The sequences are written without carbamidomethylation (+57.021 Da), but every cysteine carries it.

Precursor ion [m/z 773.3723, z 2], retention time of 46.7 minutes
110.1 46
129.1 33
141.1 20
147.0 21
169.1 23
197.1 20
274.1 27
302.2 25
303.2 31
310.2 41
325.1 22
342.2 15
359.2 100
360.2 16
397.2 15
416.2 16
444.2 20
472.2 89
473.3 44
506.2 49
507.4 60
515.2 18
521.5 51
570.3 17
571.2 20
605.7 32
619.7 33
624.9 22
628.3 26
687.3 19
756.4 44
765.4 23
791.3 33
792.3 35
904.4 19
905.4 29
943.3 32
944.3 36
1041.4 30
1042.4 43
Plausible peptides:
* QVNYVPGTPCAPDK - 0.90
Molecular formula: C67H104N18O22S
Matched intensity: 31%
Precursor neutral mass: 1544.730 Da
Stretches of unproven order: Q1-N3, P6-T8, P9-A11, P12-D13
Peaks accounted for: 359.2 is y_3; 472.2 is y_9^2; 521.5 is y_10^2; 129.1 is y_1-18; 1041.4 is y_10; 325.1 is b_3-17; 147.0 is y_1; 687.3 is y_6; 360.2 is y_3 isotope; 342.2 is b_3

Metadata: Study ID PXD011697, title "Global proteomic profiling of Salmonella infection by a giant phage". The biological source of the sample is Salmonella phage SPN3US. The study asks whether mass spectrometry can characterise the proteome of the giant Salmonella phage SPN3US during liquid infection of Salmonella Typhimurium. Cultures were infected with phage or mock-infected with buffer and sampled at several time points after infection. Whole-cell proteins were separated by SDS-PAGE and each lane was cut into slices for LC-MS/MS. The sample: material: cells; medium: M9CA medium with glucose. Proteolytic enzyme: trypsin. Acquisition instrument: Orbitrap Fusion Lumos. Expect fragment mass errors of up to 0.5 m/z.